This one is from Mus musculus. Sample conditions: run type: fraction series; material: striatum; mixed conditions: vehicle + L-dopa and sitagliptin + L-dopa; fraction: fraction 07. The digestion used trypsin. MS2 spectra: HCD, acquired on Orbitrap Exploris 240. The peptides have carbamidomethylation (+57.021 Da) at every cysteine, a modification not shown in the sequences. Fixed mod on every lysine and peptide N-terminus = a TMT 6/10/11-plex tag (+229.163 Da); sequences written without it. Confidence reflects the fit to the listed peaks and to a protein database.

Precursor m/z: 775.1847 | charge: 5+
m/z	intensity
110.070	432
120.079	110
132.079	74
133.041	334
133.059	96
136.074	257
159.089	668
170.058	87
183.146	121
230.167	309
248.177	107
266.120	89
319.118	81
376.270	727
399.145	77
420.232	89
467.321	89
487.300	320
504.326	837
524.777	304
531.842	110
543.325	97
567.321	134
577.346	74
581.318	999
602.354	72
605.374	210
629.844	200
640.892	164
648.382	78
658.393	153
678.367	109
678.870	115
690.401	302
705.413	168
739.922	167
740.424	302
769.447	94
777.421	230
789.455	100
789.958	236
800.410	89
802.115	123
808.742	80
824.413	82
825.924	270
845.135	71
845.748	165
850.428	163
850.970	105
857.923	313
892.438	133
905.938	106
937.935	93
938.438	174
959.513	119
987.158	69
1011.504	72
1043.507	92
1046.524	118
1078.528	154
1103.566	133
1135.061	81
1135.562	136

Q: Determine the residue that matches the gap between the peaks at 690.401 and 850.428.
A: The gap comes to 160.027. The residue that fits is cysteine (C) with carbamidomethylation, residue mass 160.031.

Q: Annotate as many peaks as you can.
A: y1 +K 376.270 | y2 +Q 504.326 | y3 +W 690.401 | y4 +C 850.428 | b3 +AIE 543.325 | b6 +EGY 892.438 | b7 2+ +R 524.777 | b8 2+ +L 581.318 | b9 2+ +P 629.844 | b10 2+ +P 678.367 | b12 2+ +PM(+15.99) 800.410 | b13 2+ +D 857.923 | b14 2+ +C 937.935 | b17 2+ +PIA 1078.528 | b18 2+ +L 1135.061 | y2-NH3 487.300 | int. HQ 266.120 | H immonium 110.070 | C(cam) immonium 133.041 | Y immonium 136.074 | W immonium 159.089 | cleaved tag 230.167 | b10 2+ M+1 678.870 | b14 2+ M+1 938.438 | b18 2+ M+1 1135.562

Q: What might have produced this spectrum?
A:
- AIEEGYRLPPPM(+15.99)DCPIALHQLM(+15.99)LDCWQK | 0.99

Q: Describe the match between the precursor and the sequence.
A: Calculated m/z 775.1940 implies an error of -12.0 ppm.

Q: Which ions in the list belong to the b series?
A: b3, b6, b7, b8, b9, b10, b12, b13, b14, b17 and b18.

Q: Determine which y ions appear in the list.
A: y1, y2, y3 and y4.

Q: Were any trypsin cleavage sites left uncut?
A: The peptide has 1, after R7.